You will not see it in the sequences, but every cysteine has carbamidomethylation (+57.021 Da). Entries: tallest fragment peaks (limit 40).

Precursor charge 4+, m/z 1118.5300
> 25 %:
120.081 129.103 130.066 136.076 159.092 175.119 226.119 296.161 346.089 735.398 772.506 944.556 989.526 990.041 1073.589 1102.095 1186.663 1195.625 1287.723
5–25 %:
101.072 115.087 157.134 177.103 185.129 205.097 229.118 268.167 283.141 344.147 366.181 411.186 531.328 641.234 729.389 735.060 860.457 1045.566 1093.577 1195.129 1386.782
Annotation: 175.119 -> y(1), 531.328 -> y(4), 772.506 -> y(6), 944.556 -> y(8), 1073.589 -> y(9), 1186.663 -> y(10), 1287.723 -> y(11), 1386.782 -> y(12), 989.526 -> y(18)++, 1102.095 -> y(20)++, 735.060 -> y(20)+++, 1195.129 -> y(21)++, 1093.577 -> y(20)-NH3++, 296.161 -> b(3)-NH3, 411.186 -> b(4)-NH3, 641.234 -> b(6)-NH3, 101.072 -> a(1), 157.134 -> internal-AI-CO, 177.103 -> internal-GF-CO, 185.129 -> internal-AI, 205.097 -> internal-GF, 226.119 -> internal-PQ, 229.118 -> internal-ID, 283.141 -> internal-PQG, 344.147 -> internal-IDD, 346.089 -> internal-DDD, 120.081 -> immonium F, 159.092 -> immonium W, 735.398 -> y(20)+++ M+1, 1195.625 -> y(21)++ M+1
Assignment: QAIDDDCNQTGQMTAGFLDWPQGTFASQVTLEGDKLKVER via the M+1 peak (75%); QAIDDDCN(deam)QTGQMTAGFLDWPQGTFASQVTLEGDKLKVER (5%)
Observed mass: 4470.091 Da (M+1 peak)

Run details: The sample analysed here came from Homo sapiens. Sample conditions: material: primary fibroblasts; treatment: interleukin 1-beta; extract: cytoplasmic fraction; method: Q Exactive, data-dependent, label-free. Digestion: trypsin. Precursors were fragmented using HCD.